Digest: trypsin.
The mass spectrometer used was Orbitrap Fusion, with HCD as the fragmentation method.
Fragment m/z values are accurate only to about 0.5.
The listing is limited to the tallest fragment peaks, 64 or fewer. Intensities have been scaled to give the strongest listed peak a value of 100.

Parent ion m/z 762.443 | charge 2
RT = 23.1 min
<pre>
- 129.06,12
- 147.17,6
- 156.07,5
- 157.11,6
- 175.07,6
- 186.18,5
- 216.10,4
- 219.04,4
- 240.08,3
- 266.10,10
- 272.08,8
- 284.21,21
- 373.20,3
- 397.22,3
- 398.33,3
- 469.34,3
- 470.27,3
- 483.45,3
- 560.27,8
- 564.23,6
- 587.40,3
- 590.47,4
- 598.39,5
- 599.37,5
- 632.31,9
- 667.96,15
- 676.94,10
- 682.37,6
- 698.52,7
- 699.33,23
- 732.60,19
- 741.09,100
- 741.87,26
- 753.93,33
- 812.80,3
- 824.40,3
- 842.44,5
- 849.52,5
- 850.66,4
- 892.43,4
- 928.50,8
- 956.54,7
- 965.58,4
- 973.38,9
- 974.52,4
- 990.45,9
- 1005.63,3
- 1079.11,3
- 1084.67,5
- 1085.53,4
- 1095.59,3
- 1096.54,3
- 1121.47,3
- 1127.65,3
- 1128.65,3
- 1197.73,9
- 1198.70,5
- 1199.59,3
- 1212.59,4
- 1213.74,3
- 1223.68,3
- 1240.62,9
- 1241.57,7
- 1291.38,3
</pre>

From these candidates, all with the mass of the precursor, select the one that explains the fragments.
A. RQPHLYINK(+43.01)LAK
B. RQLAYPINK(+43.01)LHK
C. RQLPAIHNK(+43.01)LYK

RQLAYPINK(+43.01)LHK, listed as B.

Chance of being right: 90%
Explained peaks:
147.17 → y1
284.21 → y2
397.22 → y3
682.37 → y5
892.43 → y7
469.34 → b4
632.31 → b5
842.44 → b7
956.54 → b8
1127.65 → b9
1240.62 → b10
266.10 → y2-H2O
824.40 → b7-H2O
1223.68 → b10-NH3
928.50 → a8
129.06 → a1 or y1-H2O
1241.57 → b10 13C